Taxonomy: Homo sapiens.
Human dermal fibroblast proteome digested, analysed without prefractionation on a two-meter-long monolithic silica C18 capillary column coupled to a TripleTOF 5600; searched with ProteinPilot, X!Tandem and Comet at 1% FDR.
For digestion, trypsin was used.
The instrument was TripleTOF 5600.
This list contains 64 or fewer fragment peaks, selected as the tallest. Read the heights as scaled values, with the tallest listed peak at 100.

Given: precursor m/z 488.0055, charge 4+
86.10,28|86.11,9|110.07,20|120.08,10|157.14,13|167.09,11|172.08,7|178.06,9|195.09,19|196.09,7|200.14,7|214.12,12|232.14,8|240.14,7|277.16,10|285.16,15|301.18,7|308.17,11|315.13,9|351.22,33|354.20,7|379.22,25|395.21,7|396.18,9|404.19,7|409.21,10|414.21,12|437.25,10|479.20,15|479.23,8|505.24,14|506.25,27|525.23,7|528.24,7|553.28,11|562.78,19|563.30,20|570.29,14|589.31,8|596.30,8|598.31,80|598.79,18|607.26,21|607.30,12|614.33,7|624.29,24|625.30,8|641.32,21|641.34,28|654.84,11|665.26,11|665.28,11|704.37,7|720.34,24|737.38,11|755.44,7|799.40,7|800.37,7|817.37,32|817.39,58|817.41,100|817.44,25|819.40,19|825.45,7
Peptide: VNIEGGAIALGHPLGASGC[Carbamidomethyl]R (near certain, 99%)
Calculated mass: 1947.9949 Da
Bond coverage: 10 of 19
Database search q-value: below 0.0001
Measured neutral mass: 1947.993 Da
Residues whose order the peaks leave open: V1-N2, I3-G6, G11-H12, G15-A16, S17-R20
Assignments: immonium L/I 86.10 | immonium H 110.07 | b2 214.12 | y4 479.20 | y10²⁺ 506.25 | y11²⁺ 562.78 | b6 570.29 | y12-H2O²⁺ 589.31 | y12²⁺ 598.31 | y6 607.26 | b7 641.32 | y13²⁺ 654.84 | y7 720.34 | b8-NH3 737.38 | b18-NH3²⁺ 799.40 | y8-NH3 800.37 | y8 817.39 | b9 825.45